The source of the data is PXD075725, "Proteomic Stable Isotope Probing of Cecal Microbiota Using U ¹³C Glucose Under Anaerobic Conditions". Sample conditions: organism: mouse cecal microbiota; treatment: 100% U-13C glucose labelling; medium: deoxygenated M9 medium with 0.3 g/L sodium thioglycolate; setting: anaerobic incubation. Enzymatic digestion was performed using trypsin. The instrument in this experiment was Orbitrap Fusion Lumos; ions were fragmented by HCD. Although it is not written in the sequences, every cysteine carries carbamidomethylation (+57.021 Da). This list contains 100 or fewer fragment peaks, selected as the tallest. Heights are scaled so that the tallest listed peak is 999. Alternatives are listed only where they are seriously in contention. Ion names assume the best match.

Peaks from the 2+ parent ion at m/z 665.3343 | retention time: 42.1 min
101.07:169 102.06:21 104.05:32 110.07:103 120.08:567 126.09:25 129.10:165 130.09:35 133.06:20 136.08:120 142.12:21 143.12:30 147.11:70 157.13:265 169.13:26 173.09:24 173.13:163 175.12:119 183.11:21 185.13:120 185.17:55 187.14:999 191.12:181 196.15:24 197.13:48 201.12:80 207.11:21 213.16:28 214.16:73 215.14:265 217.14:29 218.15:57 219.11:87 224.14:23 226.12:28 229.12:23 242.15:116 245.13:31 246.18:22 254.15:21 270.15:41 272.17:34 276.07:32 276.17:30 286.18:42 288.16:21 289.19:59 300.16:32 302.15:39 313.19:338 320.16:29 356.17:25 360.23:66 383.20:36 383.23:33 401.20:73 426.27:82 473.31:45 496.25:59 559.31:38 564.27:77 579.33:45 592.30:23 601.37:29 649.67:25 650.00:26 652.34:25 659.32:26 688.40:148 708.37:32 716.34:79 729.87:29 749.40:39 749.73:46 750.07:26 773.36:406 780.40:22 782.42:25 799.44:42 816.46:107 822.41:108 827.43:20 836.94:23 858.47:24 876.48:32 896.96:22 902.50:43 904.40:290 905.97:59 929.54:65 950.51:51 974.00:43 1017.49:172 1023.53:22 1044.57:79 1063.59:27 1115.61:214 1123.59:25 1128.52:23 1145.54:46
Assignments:
- 773.36: y7
- 313.19: b3
- 904.40: y8
- 157.13: a2
- 1017.49: y9
- 101.07: imm. Q
- 136.08: imm. Y
- 185.13: b2
- 175.12: y1
- 426.27: b4
- 716.34: y6
- 564.27: y10-H2O^2+
- 496.25: y4
- 1145.54: y10
- 104.05: imm. M
- 276.17: y2
- 659.32: y5
- 1128.52: y10-NH3
Best hit: AIQLMGGYGYTR
Probability: 99%
Modified residues: none | Molecular formula: C59H92N16O17S | Precursor mass error: -0.5 ppm | Intensity explained: 30% | Cleavages seen: 9 of 11 | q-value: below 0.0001 | Residues the ladder does not order: A1-I2, G9-Y10